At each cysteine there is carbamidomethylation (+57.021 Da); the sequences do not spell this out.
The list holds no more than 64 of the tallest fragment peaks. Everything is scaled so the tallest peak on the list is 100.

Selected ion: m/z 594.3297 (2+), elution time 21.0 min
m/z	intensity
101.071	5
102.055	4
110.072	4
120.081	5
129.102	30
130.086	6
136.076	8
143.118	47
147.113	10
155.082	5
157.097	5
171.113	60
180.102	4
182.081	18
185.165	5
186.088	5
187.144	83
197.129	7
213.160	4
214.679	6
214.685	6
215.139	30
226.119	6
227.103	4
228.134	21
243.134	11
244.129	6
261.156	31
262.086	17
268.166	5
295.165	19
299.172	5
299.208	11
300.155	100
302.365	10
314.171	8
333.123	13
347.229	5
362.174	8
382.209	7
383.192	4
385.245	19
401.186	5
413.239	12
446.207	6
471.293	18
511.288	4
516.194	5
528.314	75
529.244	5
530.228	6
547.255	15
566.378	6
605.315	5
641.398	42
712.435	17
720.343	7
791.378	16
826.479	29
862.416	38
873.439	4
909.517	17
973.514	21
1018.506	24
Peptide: TIM[Oxidation]NAIGPINK
Posterior probability: 50%
Close rivals: TLM[Oxidation]NAIGPINK [50%]
Leucine and isoleucine cannot be told apart here.
Neutral mass: 1186.645 Da
Peaks accounted for (top candidate):
ion	m/z
y1 +K	147.113
y2 +N	261.156
y4 +PI	471.293
y5 +G	528.314
y6 +I	641.398
y7 +A	712.435
y8 +N	826.479
y9 +M[Oxidation]	973.514
b2 +TI	215.139
b3 +M[Oxidation]	362.174
b5 +NA	547.255
y1-H2O	129.102
y1-NH3	130.086
y2-NH3	244.129
y5-NH3	511.288
y9-CH4SO	909.517
b2-H2O	197.129
b5-H2O	529.244
b5-NH3	530.228
a2	187.144
int. IGP	268.166
int. NAI	299.172
int. M[Oxidation]NA	333.123
int. GPIN	382.209
int. IM[Oxidation]NA	446.207

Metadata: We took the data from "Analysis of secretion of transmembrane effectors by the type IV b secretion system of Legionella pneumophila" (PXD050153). The sample comes from Legionella pneumophila. Digestion enzyme: trypsin. The mass spectrometer used was Q Exactive, with HCD as the fragmentation method.